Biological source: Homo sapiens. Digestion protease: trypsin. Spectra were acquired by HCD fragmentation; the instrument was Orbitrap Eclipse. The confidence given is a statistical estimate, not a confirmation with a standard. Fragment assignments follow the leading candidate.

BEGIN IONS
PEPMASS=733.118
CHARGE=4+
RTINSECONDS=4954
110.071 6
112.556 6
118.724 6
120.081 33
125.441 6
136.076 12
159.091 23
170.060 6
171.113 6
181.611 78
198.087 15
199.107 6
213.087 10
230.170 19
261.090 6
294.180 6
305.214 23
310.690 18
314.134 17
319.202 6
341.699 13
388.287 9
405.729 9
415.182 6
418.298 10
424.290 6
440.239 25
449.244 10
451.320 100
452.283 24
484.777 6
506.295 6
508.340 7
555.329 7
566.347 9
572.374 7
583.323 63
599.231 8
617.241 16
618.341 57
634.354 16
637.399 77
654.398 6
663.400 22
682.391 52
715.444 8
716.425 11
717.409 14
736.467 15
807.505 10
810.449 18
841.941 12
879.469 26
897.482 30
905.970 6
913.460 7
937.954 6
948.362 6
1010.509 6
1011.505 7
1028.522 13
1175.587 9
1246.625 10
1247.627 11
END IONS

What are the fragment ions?
451.320 (y1 +K(tmtpro)) | 637.399 (y2 +W) | 319.202 (y2++) | 736.467 (y3 +V) | 807.505 (y4 +A) | 452.283 (b1 +(tmtpro)-F) | 583.323 (b2 +M) | 682.391 (b3 +V) | 810.449 (b4 +Q) | 897.482 (b5 +S) | 1028.522 (b6 +M) | 1175.587 (b7 +F) | 1246.625 (b8 +A) | 310.690 (y2-NH3++) | 879.469 (b5-H2O) | 1010.509 (b6-H2O) | 1011.505 (b6-NH3) | 424.290 (a1) | 555.329 (a2) | 654.398 (a3) | 171.113 (int. AV) | 199.107 (int. PT) | 261.090 (int. ME) | 314.134 (int. PTD) | 415.182 (int. PTDT) | 617.241 (int. PTDTSD) | 120.081 (Imm-F) | 159.091 (Imm-W) | 305.214 (intact tag) | 1247.627 (b8 13C)

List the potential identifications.
(tmtpro)-FMVQSMFAPTDTSDMEAVWK(tmtpro), 99%

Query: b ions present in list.
b1, b2, b3, b4, b5, b6, b7 and b8.

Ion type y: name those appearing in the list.
y1, y2, y3 and y4.

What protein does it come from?
Vesicle-associated membrane protein-associated protein B/C (VAPB, O95292), residues 88 to 107.

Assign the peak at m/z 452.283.
Identity of m/z 452.283: b1 - the first residue (F), charge 1+.